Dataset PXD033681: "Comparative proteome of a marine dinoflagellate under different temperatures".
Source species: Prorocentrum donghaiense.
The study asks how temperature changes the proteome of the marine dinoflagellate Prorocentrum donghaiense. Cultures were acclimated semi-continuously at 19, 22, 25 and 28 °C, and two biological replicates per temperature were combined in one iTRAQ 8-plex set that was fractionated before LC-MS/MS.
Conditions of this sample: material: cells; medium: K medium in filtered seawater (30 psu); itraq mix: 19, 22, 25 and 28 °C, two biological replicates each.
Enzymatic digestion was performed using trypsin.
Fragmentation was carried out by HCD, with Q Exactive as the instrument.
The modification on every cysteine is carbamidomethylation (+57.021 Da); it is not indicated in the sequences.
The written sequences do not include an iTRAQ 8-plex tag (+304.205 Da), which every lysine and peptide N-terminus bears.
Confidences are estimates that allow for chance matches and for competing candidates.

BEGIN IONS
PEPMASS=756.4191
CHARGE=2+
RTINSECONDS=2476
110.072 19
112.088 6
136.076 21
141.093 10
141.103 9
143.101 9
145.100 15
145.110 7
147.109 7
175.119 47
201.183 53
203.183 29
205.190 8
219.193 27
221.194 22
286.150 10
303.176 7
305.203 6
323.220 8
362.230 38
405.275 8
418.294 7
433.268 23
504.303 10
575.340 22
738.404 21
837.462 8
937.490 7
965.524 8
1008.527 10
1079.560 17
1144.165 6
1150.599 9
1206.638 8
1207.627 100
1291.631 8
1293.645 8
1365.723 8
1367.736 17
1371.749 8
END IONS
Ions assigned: 175.119 = y1+, 303.176 = y2+, 937.490 = y7+, 1008.527 = y8+, 1079.560 = y9+, 1150.599 = y10+, 362.230 = b1+, 433.268 = b2+, 504.303 = b3+, 575.340 = b4+, 738.404 = b5+, 837.462 = b6+, 965.524 = b7+, 286.150 = y2-NH3+, 405.275 = a2+, 112.088 = imm(R-NH3), 136.076 = imm(Y)
Putative peptide: GAAAYVQMIQR, high
Modified residues: only the fixed ones | Mass error: +0.2 ppm | Share of listed intensity explained: 41% | Cleavages seen: 9 of 10 | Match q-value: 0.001